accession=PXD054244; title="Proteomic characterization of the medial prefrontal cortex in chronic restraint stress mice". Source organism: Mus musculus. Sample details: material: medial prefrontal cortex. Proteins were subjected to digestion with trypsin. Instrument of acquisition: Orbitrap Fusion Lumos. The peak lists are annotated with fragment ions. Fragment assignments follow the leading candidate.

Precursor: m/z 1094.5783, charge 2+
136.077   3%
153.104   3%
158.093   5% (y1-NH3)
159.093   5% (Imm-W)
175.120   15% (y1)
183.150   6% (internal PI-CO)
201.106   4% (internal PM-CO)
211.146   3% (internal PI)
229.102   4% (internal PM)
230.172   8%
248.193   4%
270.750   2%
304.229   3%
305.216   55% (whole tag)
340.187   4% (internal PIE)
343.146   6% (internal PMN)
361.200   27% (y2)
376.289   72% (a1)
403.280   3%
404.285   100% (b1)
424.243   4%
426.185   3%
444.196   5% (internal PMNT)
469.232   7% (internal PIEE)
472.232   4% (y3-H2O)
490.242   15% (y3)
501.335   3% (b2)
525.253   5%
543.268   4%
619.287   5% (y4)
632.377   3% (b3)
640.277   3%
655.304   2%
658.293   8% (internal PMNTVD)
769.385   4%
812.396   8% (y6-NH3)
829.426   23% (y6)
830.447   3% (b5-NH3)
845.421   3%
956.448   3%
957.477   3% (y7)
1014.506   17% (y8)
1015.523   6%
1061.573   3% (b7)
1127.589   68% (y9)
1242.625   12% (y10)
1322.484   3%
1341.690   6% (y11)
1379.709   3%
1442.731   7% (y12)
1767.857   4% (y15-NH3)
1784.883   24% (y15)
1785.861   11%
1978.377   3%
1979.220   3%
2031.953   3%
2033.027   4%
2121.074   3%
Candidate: [+304.2071]-VPMNTVDLGQPIEEWR, 0.99
Modified residues: a TMTpro tag on the N-terminus | Elemental formula: C91[13C]7H155N23[15N]2O29S | Precursor error: +4.6 ppm | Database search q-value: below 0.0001 | Neutral mass: 2187.142 Da | Residues whose order the peaks leave open: P11-I12